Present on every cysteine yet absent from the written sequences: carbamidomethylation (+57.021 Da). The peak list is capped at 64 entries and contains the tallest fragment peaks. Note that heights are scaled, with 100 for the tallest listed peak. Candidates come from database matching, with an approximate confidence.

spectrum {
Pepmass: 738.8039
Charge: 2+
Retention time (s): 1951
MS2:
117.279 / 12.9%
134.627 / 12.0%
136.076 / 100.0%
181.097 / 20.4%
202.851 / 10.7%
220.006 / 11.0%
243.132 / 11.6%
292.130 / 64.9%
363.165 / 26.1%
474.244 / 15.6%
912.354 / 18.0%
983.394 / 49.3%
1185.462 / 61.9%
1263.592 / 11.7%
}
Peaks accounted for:
- y4, 474.24
- y7 +CYD, 912.35
- y8 +A, 983.39
- y10 +AM, 1185.46
- b2 +YQ, 292.13
- b3 +A, 363.17
- Y immonium, 136.08
Sequence: YQAMACYDQNGR (0.90)
Formula: C60H89N19O21S2 | Monoisotopic mass: 1475.5922 Da | Intensity explained: 79% | Backbone bonds with an ion: 5 of 11 | Source protein: Thrombospondin type-1 domain-containing protein 7A (THSD7A, Q9UPZ6) | Location: 1000-1011 | Precursor neutral mass: 1475.593 Da

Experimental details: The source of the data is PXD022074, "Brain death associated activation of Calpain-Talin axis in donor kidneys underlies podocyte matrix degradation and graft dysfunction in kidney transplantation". Derived from Homo sapiens. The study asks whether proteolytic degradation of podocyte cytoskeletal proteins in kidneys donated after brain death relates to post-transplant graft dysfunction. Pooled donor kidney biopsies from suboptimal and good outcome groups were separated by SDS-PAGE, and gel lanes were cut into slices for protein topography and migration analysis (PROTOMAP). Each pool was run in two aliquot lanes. Sample conditions: run type: fraction series; material: kidney cortex biopsy, pooled; fraction: gel slice 05. Peptides were generated by digestion with trypsin. The mass spectrometer was Q Exactive HF.